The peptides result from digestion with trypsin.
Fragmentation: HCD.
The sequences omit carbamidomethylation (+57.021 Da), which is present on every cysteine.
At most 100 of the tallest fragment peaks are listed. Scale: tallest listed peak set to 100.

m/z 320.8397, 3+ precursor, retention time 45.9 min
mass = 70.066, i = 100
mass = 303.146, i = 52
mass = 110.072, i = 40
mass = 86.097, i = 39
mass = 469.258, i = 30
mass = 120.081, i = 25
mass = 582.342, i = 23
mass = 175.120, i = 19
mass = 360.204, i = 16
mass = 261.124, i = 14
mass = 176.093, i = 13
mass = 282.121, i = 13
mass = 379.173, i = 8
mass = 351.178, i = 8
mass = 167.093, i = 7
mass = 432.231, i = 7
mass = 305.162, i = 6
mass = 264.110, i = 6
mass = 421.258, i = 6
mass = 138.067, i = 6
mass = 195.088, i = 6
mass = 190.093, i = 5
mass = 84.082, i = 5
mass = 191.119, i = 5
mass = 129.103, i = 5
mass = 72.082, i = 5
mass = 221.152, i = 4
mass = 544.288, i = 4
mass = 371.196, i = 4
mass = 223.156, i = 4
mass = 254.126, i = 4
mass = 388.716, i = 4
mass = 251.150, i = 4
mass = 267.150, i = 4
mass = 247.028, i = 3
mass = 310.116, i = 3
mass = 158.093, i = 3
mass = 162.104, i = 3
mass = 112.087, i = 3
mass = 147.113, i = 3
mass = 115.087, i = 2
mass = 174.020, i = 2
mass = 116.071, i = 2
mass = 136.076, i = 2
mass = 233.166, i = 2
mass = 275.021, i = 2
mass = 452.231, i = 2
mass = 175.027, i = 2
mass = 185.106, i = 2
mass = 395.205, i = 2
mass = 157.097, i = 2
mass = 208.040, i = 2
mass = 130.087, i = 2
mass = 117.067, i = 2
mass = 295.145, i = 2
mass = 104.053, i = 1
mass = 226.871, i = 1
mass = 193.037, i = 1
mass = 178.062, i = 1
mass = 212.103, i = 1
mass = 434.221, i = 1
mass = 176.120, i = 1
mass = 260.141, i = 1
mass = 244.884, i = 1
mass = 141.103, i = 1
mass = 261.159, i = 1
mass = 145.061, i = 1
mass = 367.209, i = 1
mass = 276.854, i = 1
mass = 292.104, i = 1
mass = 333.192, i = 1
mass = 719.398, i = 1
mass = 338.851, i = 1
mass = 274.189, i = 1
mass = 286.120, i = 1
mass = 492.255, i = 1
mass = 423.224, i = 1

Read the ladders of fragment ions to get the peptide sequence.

Converting the precursor at m/z 320.8397 (3+) to neutral mass gives 959.497 Da.

The y series goes from the C-terminus, and its starting value is water plus a proton (19.018):
y1 175.120: +156.102 = R
y3 469.258: +294.138 = perhaps F + F
y4 582.342: +113.084 = L/I
y5 719.398: +137.056 = H
Gap between the last y ion and the whole peptide (MH+): 241.11 = an unassigned stretch

b ladder as read from the N-terminus, with a proton (1.007) as the base:
b ion 379.173: +378.166 = an unassigned stretch
b ion 492.255: +113.082 = L/I
(MH+ - H2O) less the final b ion: 450.24 = an unassigned stretch

That gives [241.11 Da]HL[294.138 Da]R; these steps do not settle the rest. L = Leu or Ile.

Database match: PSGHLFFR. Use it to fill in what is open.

PSG accounts for the 241.11 gap (calc. 241.106).
FF accounts for the 294.138 gap (calc. 294.137).
The whole peptide comes to 959.498 Da, against 959.497 measured.

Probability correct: 0.99
Marked peaks:
- imm(P), 70.066
- imm(L/I), 86.097
- imm(H), 110.072
- imm(R-17), 112.087
- int SG-28, 117.067
- imm(F), 120.081
- int SG, 145.061
- a2, 157.097
- y1-17, 158.093
- int GH-28, 167.093
- y1, 175.120
- b4^2, 190.093
- int GH, 195.088
- int HL-28, 223.156
- int LF-28, 233.166
- int HL, 251.150
- int LF, 261.159
- int SGH-18, 264.110
- int FF-28, 267.150
- int SGH, 282.121
- int FF, 295.145
- y2-17, 305.162
- a4, 351.178
- y5^2, 360.204
- b4, 379.173
- y6^2, 388.716
- int SGHL, 395.205
- y7-18^2, 423.224
- y7^2, 432.231
- y3-17, 452.231
- y3, 469.258
- b5, 492.255
- y4, 582.342
- y5, 719.398